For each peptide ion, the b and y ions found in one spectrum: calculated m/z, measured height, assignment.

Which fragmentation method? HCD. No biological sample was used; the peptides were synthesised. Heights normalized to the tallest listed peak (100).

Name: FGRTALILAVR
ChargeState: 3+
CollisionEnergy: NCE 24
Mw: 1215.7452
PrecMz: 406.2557
mz_values: [175.119,229.658,267.145,274.187,286.200,323.687,345.224,361.198,380.229,458.309,462.246,533.283,535.346,571.393,646.367,684.477,759.451]
intensity_values: [7,9,1,11,3,6,62,1,3,100,1,13,6,22,83,1,40]
annotation: ["y1","y4^2","b5^2","y2","y5^2","b6^2","y3","b3","b7^2","y4","b4","b5","y10^2","y5","b6","y6","b7"]

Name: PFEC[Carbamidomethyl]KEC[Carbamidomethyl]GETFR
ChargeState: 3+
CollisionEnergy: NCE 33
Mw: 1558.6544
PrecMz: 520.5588
mz_values: [175.119,245.128,305.153,322.187,374.171,385.169,396.173,423.235,476.189,513.737,534.202,552.278,593.753,609.299,658.274,662.297,731.808,769.330,791.339,898.372,1026.467,1186.498]
intensity_values: [14,20,3,7,8,3,4,23,1,22,5,8,66,47,40,3,100,66,1,64,22,14]
annotation: ["y1","b2","y5^2","y2","b3","y6^2","b6^2","y3","b7^2","y8^2","b4","y4","y9^2","y5","y10^2","b5","y11^2","y6","b6","y7","y8","y9"]

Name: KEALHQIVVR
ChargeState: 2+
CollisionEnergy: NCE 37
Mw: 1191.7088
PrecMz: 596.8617
mz_values: [175.119,258.145,274.187,329.182,354.195,373.256,376.232,432.774,442.266,468.293,486.340,532.814,579.325,614.398,707.383,751.457,820.468,864.541,919.536,935.578,1018.604,1064.621]
intensity_values: [42,11,8,9,2,13,34,3,5,14,28,6,10,65,4,100,3,30,4,56,2,41]
annotation: ["y1","b2","y2","b3","b6^2","y3","y6^2","y7^2","b4","y8^2","y4","y9^2","b5","y5","b6","y6","b7","y7","b8","y8","b9","y9"]